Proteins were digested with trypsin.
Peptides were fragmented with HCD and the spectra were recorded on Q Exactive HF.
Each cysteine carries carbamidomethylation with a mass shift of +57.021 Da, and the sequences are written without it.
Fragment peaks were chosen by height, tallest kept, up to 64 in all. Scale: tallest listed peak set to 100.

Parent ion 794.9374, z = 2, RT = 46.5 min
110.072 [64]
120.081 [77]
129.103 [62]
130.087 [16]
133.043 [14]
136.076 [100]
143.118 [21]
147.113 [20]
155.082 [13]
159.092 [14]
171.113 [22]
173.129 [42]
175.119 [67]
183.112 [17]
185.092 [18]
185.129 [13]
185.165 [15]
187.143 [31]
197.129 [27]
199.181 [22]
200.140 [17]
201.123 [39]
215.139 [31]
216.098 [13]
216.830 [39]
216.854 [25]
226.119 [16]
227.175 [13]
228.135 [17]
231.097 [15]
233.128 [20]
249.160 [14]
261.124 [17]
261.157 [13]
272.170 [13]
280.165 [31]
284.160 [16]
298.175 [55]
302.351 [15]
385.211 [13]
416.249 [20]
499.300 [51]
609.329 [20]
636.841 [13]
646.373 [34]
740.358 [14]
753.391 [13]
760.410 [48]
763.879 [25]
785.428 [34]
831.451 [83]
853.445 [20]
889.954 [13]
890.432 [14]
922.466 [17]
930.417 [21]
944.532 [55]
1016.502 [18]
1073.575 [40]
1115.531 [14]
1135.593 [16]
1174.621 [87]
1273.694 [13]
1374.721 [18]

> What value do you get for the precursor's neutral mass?
1587.860 Da. Working: subtract the proton mass 1.00728 from the m/z, then multiply by 2.

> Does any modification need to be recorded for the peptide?
Negative.

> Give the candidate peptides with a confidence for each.
ITTVTELANFPNLR
Conf.: 0.99
Other candidates: none in contention

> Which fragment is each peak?
y10 (1174.62), y7 (831.45), imm. F (120.08), y1 (175.12), y8 (944.53), b3-H2O (298.18), y4 (499.30), y6 (760.41), y9 (1073.58), y5 (646.37), a2 (187.14), b2 (215.14), b2-H2O (197.13), y11 (1273.69)

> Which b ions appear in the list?
b2.